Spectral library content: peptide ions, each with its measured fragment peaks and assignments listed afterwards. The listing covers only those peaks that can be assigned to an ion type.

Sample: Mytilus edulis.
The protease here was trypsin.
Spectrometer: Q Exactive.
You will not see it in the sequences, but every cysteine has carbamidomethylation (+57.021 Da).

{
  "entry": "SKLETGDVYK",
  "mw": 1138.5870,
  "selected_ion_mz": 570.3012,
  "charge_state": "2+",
  "moz": [84.045, 84.081, 86.097, 101.107, 102.055, 129.102, 130.086, 136.076, 147.113, 198.123, 199.107, 215.139, 216.134, 243.134, 274.102, 292.165, 310.175, 311.208, 329.218, 373.170, 403.145, 409.245, 458.261, 524.267, 526.783, 581.292, 682.338, 731.352, 793.372, 811.382, 830.433, 924.466],
  "int": [5, 33, 17, 3, 2, 100, 10, 15, 14, 4, 2, 3, 23, 4, 4, 2, 13, 8, 9, 3, 3, 8, 2, 1, 3, 6, 15, 3, 7, 18, 2, 35],
  "ion": ["immonium E-H2O", "immonium K-NH3", "immonium L/I", "immonium K", "immonium E", "y1-H2O", "y1-NH3", "immonium Y", "y1", "b2-H2O", "b2-NH3", "int(LE-CO)", "b2", "int(LE)", "int(TGD)", "y2-H2O", "y2", "b3-H2O", "b3", "int(TGDV)", "int(ETGD)", "y3", "b4", "y4", "y9^2+", "y5", "y6", "b7", "y7-H2O", "y7", "b8", "y8"]
}
Confidence: confident, 99%

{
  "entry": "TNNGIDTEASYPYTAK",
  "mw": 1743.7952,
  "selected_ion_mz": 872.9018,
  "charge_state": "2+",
  "moz": [129.101, 130.085, 136.075, 147.112, 199.070, 216.097, 285.155, 319.195, 344.158, 362.169, 370.132, 387.160, 433.205, 483.218, 561.300, 579.311, 742.376, 829.403, 900.444, 1029.487, 1130.533, 1227.539, 1245.560, 1358.631, 1415.666],
  "int": [19, 5, 5, 13, 4, 28, 6, 18, 7, 7, 16, 23, 5, 5, 13, 100, 16, 25, 35, 21, 26, 11, 64, 7, 5],
  "ion": ["y1-H2O", "y1-NH3", "immonium Y", "y1", "b2-NH3", "b2", "int(NGI)", "y3", "int(PYT-H2O)", "int(PYT)", "b4-NH3", "b4", "int(PYTA)", "b5-NH3", "y5-H2O", "y5", "y6", "y7", "y8", "y9", "y10", "y11-H2O", "y11", "y12", "y13"]
}
Confidence: confident, 99%

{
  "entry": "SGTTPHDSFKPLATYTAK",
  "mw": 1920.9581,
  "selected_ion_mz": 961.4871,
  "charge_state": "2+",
  "moz": [136.074, 147.112, 207.123, 211.143, 235.117, 246.105, 253.092, 319.196, 329.145, 350.142, 482.258, 583.302, 654.342, 696.291, 712.331, 739.883, 779.402, 783.318, 788.410, 864.481, 912.386, 930.394, 952.473, 992.575, 1058.478, 1226.678, 1323.677, 1341.691, 1440.678, 1575.824],
  "int": [5, 10, 10, 12, 30, 6, 7, 18, 18, 17, 30, 30, 12, 13, 13, 15, 13, 12, 100, 92, 13, 15, 17, 25, 34, 33, 11, 34, 17, 54],
  "ion": ["immonium Y", "y1", "int(PH-CO)", "int(PL)", "int(PH)", "b3", "int(HD)", "y3", "b4-H2O", "int(PHD)", "y4", "y5", "y6", "b7", "b14-NH3^2+", "y13^2+", "y14-H2O^2+", "b8", "y14^2+", "y8", "b9-H2O", "b9", "prec-H2O^2+", "y9", "b10", "y11", "y12-H2O", "y12", "b14", "y14"]
}
Confidence: confident, 99%